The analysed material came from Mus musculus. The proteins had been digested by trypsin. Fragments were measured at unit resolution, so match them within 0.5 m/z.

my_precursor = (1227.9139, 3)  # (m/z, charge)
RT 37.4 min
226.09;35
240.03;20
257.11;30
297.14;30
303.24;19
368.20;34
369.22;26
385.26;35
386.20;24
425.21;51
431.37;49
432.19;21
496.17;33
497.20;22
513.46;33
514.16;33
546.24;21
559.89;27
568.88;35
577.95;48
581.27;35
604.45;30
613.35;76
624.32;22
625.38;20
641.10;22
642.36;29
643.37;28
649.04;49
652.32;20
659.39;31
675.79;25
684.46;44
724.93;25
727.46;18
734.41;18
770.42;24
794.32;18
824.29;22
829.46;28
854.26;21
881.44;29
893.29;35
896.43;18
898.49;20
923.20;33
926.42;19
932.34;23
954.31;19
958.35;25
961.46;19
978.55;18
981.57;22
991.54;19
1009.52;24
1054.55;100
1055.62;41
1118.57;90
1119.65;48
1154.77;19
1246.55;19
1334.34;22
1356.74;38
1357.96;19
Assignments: 240.03 is b2-H2O+, 303.24 is y2+, 368.20 is b3-H2O+, 431.37 is y3+, 496.17 is b4-H2O+, 514.16 is b4+, 546.24 is y4+, 559.89 is y9++, 642.36 is b5+, 659.39 is y5+, 770.42 is b6+, 881.44 is b7-NH3+, 893.29 is y7+, 898.49 is b7+, 923.20 is y16++, 958.35 is y17++, 1009.52 is b8-NH3+, 1118.57 is y9+, 1119.65 is y9+ isotope, 1246.55 is y10+
ID: QEQQQQQQQAAAVAAASAPQAQSSQPQSM(ox)LDQQR (confidence 90%)
Theoretical neutral mass: 3680.7197 Da
Intensity explained: 33%
Bonds covered: 13 of 33
Protein's organism: Mus musculus
Neutral mass: 3680.720 Da